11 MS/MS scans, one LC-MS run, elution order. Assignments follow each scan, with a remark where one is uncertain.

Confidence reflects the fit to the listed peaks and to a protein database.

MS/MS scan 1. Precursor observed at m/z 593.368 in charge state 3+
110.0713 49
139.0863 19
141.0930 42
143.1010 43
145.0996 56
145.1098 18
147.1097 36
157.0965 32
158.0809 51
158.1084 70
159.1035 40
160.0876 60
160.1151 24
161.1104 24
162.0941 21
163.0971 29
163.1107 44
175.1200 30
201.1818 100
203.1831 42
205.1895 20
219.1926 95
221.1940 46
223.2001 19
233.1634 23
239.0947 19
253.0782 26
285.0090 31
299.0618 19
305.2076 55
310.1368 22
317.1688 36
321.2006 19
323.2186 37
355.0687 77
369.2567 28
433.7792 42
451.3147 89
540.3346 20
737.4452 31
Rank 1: (itraq8)-K(itraq8)EVNTFK(itraq8)
Match confidence: 0.50
Could also be: none of these (0.50)
Ions assigned: {"y1+": 451.31, "b2++": 433.78, "b1++": 369.26, "b4++": 540.33}

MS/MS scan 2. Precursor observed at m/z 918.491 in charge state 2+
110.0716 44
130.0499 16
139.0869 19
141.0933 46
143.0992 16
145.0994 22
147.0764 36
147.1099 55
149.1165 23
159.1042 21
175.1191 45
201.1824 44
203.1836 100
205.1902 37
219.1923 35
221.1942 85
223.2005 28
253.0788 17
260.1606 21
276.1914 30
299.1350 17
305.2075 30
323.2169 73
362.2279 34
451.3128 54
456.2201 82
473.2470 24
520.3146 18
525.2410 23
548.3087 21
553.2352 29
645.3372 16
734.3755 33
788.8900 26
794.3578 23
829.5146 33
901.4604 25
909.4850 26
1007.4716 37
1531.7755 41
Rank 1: (itraq8)-GWADTGDHLQK(itraq8)
Match confidence: 0.98
Could also be: none
Bonds covered: 5 of 10; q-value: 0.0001; Order not fixed by the main ion series: A3-D4, T5-D7, H8-Q10
Ions assigned: {"y1+": 451.31, "immonium H": 110.07, "b7+": 1007.47, "b1+": 362.23, "b4+": 734.38, "y4+": 829.51, "precursor-H2O++": 909.49, "b2+": 548.31, "a2+": 520.31}

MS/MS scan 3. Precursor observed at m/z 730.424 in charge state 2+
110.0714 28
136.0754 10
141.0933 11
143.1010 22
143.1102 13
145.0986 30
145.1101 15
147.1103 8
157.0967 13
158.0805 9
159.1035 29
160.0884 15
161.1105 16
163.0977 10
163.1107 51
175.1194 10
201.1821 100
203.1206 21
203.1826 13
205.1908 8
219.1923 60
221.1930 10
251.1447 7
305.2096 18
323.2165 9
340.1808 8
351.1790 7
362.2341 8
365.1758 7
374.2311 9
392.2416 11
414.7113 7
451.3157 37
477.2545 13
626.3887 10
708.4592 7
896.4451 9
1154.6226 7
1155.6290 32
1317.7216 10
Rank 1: (itraq8)-SSWSGSIK(itraq8)
Match confidence: 0.75
Could also be: none of these (0.25)
Ions assigned: {"y1+": 451.32, "b1+": 392.24, "b6+": 896.45, "y4+": 708.46}

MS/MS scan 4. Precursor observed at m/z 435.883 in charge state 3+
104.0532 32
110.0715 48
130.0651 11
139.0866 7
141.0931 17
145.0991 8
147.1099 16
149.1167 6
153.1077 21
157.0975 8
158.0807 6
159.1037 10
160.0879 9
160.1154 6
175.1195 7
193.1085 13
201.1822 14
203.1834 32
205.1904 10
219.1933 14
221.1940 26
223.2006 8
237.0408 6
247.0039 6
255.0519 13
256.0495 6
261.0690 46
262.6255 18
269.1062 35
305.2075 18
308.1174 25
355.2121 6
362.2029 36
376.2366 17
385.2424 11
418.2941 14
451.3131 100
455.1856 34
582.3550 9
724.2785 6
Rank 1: HMWPGDMK(itraq8)
Match confidence: 0.95
Could also be: none
Bonds covered: 4 of 7; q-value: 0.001; Order not fixed by the main ion series: H1-M2, P4-D6
Ions assigned: {"y1+": 451.31, "immonium H": 110.07, "b2+": 269.11, "b3+": 455.19, "immonium M": 104.05, "y2+": 582.36, "b6+": 724.28}

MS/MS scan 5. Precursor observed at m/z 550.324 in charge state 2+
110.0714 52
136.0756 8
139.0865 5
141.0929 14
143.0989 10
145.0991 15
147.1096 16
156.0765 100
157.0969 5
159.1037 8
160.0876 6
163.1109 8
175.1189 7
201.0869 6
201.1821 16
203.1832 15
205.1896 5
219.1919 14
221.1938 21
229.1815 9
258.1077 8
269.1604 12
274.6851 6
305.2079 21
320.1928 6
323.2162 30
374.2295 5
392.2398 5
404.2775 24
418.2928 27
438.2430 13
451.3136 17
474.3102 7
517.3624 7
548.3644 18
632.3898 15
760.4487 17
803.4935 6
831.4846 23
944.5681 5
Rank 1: (itraq8)-VLDAGALH
Match confidence: 0.99
Could also be: none
Bonds covered: 6 of 7; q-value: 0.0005; Order not fixed by the main ion series: A4-G5
Ions assigned: {"y1+": 156.08, "immonium H": 110.07, "b1+": 404.28, "b6+": 831.48, "b5+": 760.45, "b3+": 632.39, "y2+": 269.16, "b2+": 517.36, "a6+": 803.49, "b7+": 944.57}

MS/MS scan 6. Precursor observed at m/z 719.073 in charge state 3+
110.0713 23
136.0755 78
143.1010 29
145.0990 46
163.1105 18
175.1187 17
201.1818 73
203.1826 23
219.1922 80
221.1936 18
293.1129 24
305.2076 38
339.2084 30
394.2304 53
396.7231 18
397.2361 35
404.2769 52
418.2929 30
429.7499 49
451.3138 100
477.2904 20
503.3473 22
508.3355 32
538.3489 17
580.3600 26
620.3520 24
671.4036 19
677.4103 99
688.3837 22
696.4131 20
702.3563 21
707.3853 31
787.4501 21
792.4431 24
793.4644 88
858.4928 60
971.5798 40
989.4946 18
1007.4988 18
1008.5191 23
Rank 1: (itraq8)-TAPNVAIYEVPSASK(itraq8)
Match confidence: 0.99
Could also be: none
Bonds covered: 9 of 14; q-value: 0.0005; Order not fixed by the main ion series: T1-A2, P3-N4, Y8-V10, S12-A13
Ions assigned: {"y1+": 451.31, "y5+": 793.46, "immonium Y": 136.08, "b6+": 858.49, "b7+": 971.58, "cleaved tag": 305.21, "y5++": 397.24, "b4+": 688.38, "b5+": 787.45, "y4+": 696.41, "b2+": 477.29, "y2+": 538.35}

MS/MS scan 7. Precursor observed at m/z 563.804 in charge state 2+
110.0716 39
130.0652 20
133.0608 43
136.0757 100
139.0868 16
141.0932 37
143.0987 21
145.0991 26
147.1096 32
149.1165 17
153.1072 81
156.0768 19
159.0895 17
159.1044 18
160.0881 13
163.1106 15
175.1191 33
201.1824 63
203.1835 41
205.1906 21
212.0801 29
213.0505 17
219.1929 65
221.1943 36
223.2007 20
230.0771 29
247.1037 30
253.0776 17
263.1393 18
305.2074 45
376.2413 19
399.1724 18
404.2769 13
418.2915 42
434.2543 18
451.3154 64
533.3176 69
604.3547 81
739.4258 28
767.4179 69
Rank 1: (itraq8)-LDAYINN
Match confidence: 0.98
Could also be: none
Bonds covered: 6 of 6; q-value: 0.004; Order not fixed by the main ion series: none
Ions assigned: {"immonium Y": 136.08, "b3+": 604.35, "b2+": 533.32, "b4+": 767.42, "cleaved tag": 305.21, "y1+": 133.06, "b1+": 418.29, "y2+": 247.10, "y2-NH3+": 230.08, "a4+": 739.43}

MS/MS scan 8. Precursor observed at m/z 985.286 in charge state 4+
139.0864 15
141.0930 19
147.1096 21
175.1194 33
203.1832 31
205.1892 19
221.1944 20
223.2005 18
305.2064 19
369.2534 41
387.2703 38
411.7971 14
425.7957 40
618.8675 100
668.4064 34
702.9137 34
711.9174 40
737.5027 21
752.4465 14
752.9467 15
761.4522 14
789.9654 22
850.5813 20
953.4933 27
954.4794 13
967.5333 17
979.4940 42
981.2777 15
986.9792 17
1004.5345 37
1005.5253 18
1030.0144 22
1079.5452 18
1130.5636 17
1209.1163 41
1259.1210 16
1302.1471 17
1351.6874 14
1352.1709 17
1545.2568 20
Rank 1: (itraq8)-K(itraq8)LPSSDVSVGTTVTPTGWGRPSDSASGISDVLR
Match confidence: 0.90
Could also be: none
Bonds covered: 13 of 32; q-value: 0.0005; Order not fixed by the main ion series: P3-D6, P15-D23, S24-D30, V31-L32
Ions assigned: {"b6++": 618.87, "y19++": 979.49, "y24++": 1209.12, "b1++": 369.25, "b2++": 425.80, "b8++": 711.92, "y3+": 387.27, "y10+": 1004.53, "b7++": 668.41, "b8-H2O++": 702.91, "y1+": 175.12, "b10++": 789.97, "y20++": 1030.01, "b1+": 737.50, "b2+": 850.58, "y21++": 1079.55, "y26++": 1302.15, "b9-NH3++": 752.95, "y27++": 1351.69, "b9-H2O++": 752.45, "b9++": 761.45}

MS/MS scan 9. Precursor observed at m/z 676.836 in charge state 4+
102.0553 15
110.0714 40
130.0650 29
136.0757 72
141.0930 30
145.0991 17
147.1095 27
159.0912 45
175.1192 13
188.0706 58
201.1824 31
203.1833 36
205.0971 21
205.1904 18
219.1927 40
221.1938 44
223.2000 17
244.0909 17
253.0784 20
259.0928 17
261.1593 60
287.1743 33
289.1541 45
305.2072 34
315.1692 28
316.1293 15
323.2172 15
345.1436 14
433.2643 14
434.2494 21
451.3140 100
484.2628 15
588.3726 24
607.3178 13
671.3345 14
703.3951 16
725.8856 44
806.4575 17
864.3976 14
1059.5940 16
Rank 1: (itraq8)-EHDSGTSK(itraq8)PGGWYFVNEW
Match confidence: 0.60
Could also be: none of these (0.40)
Ions assigned: {"immonium Y": 136.08, "immonium W": 159.09, "b8++": 725.89, "immonium H": 110.07, "y1+": 205.10, "b1+": 434.25, "b8+++": 484.26, "y2-H2O+": 316.13, "immonium E": 102.06}

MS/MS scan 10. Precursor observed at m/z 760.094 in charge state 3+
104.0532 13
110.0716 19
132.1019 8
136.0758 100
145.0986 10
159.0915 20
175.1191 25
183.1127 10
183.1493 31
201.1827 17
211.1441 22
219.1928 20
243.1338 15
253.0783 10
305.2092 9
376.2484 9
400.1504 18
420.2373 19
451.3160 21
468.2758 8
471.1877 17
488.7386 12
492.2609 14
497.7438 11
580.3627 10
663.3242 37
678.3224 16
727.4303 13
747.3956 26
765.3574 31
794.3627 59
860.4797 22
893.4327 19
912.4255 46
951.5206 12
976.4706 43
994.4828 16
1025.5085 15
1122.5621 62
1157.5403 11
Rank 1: (itraq8)-AAGENIIVNAVHPGVVATEL
Match confidence: 0.60
Could also be: none of these (0.40)
Ions assigned: {"b5+": 747.40, "b6+": 860.48, "immonium H": 110.07, "y2-H2O+": 243.13, "b1+": 376.25, "y1+": 132.10}

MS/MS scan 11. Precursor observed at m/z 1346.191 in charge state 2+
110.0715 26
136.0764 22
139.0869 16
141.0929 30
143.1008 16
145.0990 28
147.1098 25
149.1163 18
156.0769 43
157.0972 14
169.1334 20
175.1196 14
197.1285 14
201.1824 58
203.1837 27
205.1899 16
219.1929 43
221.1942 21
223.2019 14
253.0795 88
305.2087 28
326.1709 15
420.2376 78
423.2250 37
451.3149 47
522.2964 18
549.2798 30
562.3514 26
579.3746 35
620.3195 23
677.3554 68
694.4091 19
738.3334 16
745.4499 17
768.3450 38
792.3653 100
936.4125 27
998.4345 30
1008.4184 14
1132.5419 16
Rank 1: (itraq8)-DEAGN(deam)GSPVSNVASFFLDQK(itraq8)
Match confidence: 0.90
Could also be: none
Bonds covered: 9 of 19; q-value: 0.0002; Order not fixed by the main ion series: G4-N5, G6-S7, P8-V9, S10-L17
Ions assigned: {"b5+": 792.37, "b1+": 420.24, "y1+": 451.31, "y2+": 579.37, "b2+": 549.28, "cleaved tag": 305.21, "b7+": 936.41, "y2-NH3+": 562.35, "b3+": 620.32, "y3+": 694.41, "b9+": 1132.54}

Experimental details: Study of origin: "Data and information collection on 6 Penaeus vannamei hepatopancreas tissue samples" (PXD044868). Material from Penaeus vannamei was analysed. Experimental condition: material: hepatopancreas; treatment: white spot syndrome virus infection; time: 12 h post infection. The proteins had been digested by trypsin. Which instrument? Q Exactive HF.